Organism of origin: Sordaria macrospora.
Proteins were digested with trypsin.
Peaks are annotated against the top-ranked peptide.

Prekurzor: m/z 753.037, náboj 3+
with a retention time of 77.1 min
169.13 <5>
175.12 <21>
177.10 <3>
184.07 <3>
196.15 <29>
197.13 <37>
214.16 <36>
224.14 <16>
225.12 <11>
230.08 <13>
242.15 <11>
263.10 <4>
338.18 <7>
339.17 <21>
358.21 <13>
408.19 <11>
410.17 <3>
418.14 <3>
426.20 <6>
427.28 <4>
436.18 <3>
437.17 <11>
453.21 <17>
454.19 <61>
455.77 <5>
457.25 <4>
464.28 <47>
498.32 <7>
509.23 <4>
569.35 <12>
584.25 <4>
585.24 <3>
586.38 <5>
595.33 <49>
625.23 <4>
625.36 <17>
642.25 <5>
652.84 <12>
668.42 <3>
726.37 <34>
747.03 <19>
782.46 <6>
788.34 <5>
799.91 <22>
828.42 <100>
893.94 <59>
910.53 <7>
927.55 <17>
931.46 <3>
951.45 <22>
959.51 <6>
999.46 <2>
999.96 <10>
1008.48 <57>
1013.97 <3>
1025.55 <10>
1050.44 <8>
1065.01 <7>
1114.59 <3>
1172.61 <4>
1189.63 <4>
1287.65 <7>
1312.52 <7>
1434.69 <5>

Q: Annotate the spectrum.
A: 175.12 y1, 214.16 a2, 224.14 b2-H2O, 225.12 b2-NH3, 230.08 internal ND, 242.15 b2, 263.10 internal FD, 338.18 b3-H2O, 339.17 b3-NH3, 410.17 internal FFD, 418.14 internal NDMG, 427.28 y3-NH3, 453.21 b4-H2O, 454.19 b4-NH3, 455.77 y8-NH3(2+), 464.28 y8(2+), 498.32 y4-NH3, 569.35 y5-NH3, 584.25 b5-H2O, 585.24 b5-NH3, 586.38 y5, 595.33 y10(2+), 642.25 b6-NH3, 652.84 y11(2+), 668.42 y6-NH3, 726.37 y12(2+), 747.03 precursor-H2O(3+), 782.46 y7-NH3, 788.34 b7-H2O, 799.91 y13(2+), 828.42 y14(2+), 893.94 y15(2+), 910.53 y8-NH3, 927.55 y8, 951.45 y16(2+), 999.46 y17-H2O(2+), 999.96 y17-NH3(2+), 1008.48 y17(2+), 1025.55 y9-NH3, 1050.44 b9-H2O, 1065.01 y18(2+), 1172.61 y10-NH3, 1287.65 y11-NH3, 1312.52 b11-H2O

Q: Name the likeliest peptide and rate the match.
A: QLNDMGFFDFDQNVAALRR (90%)

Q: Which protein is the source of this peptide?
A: Deubiquitination-protection protein dph1 (SMACR_00410, A0A8S8ZWH7), residues 403 to 421.

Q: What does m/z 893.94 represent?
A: m/z 893.94, ion y15(2+), the last 15 residues (MGFFDFDQNVAALRR), charge 2+.